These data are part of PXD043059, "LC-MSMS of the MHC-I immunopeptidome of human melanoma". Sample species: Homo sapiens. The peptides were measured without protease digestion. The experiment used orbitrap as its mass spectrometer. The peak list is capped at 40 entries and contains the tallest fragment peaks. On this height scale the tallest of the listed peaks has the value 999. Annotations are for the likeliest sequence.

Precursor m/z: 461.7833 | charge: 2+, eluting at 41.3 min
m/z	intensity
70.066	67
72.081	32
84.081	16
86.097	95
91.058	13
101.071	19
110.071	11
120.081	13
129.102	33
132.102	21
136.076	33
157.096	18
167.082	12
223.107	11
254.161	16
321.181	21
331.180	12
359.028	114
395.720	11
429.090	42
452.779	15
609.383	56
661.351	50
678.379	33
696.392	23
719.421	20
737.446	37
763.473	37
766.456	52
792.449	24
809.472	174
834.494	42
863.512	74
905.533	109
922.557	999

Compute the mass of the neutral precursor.
The neutral mass is 921.552 Da, from (m/z − 1.00728) × 2.

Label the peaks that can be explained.
mz,ion
70.07,imm P
86.10,imm L/I
132.10,y1
254.16,b2
331.18,b6-NH3^2
452.78,p-H2O^2
661.35,b6-NH3
678.38,b6
766.46,y7
922.56,p

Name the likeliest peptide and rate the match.
RPRPGNIL, probability 0.95

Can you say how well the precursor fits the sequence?
The expected m/z is 461.7827, making the error +1.3 ppm.

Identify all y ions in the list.
y1 and y7.

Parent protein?
Short transient receptor potential channel 4-associated protein (TRPC4AP, Q8TEL6), residues 31 to 38.

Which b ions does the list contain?
b2 and b6.